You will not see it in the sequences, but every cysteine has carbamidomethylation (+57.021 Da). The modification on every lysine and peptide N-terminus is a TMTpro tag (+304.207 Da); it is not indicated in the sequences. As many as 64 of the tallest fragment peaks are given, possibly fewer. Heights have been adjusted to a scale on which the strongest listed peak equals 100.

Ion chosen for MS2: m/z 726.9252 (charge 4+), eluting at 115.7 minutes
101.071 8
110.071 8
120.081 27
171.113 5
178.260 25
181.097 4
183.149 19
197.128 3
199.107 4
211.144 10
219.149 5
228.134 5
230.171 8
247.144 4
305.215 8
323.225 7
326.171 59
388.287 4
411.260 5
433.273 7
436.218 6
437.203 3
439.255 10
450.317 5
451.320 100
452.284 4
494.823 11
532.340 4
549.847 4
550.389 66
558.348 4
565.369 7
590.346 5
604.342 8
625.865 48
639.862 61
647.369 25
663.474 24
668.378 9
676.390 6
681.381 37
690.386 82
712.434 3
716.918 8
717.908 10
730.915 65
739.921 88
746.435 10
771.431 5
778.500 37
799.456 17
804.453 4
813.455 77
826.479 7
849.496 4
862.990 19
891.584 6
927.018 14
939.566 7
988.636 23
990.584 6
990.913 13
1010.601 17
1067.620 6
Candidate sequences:
  FLFGGLAGM(ox)GATVFVQPLDLVK (prob. 0.90)
Modified residues: oxidation on M9
Elemental formula: C125[13C]14H220N26[15N]4O34S
Calculated monoisotopic mass: 2903.6480 Da
Precursor error: +8.1 ppm
Explained intensity: 37%
Cleavages seen: 13 of 21
Protein: Mitochondrial 2-oxoglutarate/malate carrier protein (Slc25a11, Q9CR62)
Protein positions: 25-46
Order not fixed by the main ion series: M9-Q16
Annotated peaks: 101.071 [Q immonium]; 120.081 [F immonium]; 228.134 [internal-GGL]; 305.215 [whole tag]; 326.171 [internal-PLD]; 439.255 [internal-PLDL]; 451.320 [y1+]; 452.284 [b1+]; 494.823 [y6++]; 549.847 [y7-H2O++]; 550.389 [y2+]; 565.369 [b2+]; 663.474 [y3+]; 712.434 [b3+]; 778.500 [y4+]; 826.479 [b5+]; 891.584 [y5+]; 939.566 [b6+]; 988.636 [y6+]; 1010.601 [b7+]; 1067.620 [b8+]

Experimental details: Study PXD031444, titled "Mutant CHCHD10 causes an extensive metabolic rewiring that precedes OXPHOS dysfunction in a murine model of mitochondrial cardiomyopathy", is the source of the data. The biological material was derived from Mus musculus. For digestion, trypsin was used. Tandem mass spectra were obtained on Orbitrap Fusion Lumos by means of HCD fragmentation.